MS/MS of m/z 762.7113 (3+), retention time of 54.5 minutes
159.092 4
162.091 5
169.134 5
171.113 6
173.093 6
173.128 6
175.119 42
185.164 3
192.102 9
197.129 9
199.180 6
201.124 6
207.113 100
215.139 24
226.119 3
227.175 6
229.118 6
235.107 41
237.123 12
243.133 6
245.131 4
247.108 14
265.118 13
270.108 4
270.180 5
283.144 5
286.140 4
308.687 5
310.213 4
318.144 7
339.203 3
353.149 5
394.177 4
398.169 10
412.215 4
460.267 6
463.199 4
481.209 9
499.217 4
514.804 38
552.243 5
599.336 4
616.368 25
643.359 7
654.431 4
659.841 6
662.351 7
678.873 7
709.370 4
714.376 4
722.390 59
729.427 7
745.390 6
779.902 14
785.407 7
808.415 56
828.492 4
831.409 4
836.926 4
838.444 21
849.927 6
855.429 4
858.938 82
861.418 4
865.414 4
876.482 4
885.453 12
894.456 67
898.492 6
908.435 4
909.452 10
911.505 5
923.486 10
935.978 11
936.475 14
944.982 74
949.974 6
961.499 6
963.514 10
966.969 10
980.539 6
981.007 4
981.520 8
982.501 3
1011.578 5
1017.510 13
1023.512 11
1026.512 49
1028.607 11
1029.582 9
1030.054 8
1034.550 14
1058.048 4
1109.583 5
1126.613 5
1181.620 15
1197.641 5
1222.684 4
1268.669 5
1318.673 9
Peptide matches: {"SFYTATGDSAAADLLADRWVR": "99%"}
Theoretical neutral mass: 2285.1077 Da; Precursor error: +1.9 ppm; Explained intensity: 70%; Protein: Lipoprotein (FRAAL4565, Q0RH27); Location: 119-139; Organism: Frankia alni; Neutral mass: 2285.112 Da
Ions assigned:
175.119  y(1)
460.267  y(3)
616.368  y(4)
308.687  y(4)^2+
1028.607  y(8)
514.804  y(8)^2+
643.359  y(11)^2+
678.873  y(12)^2+
722.390  y(13)^2+
779.902  y(14)^2+
808.415  y(15)^2+
858.938  y(16)^2+
894.456  y(17)^2+
944.982  y(18)^2+
1026.512  y(19)^2+
235.107  b(2)
398.169  b(3)
499.217  b(4)
599.336  y(4)-17
785.407  y(6)-17
898.492  y(7)-17
1011.578  y(8)-17
1197.641  y(10)-17
1268.669  y(11)-17
849.927  y(16)-18^2+
885.453  y(17)-18^2+
935.978  y(18)-18^2+
936.475  y(18)-17^2+
1017.510  y(19)-18^2+
481.209  b(4)-18
552.243  b(5)-18
207.113  a(2)
173.093  internal TA
199.180  internal LL-28
201.124  internal DL-28
227.175  internal LL
229.118  internal DL
237.123  internal YT-28
247.108  internal YT-18
265.118  internal YT
159.092  imm. W

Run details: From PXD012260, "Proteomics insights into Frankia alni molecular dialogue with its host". The origin of the sample is Frankia alni ACN14a. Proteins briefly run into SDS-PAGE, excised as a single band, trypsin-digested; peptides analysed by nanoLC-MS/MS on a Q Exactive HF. Recorded for this sample: strain: ACN14a. Digestion enzyme: trypsin.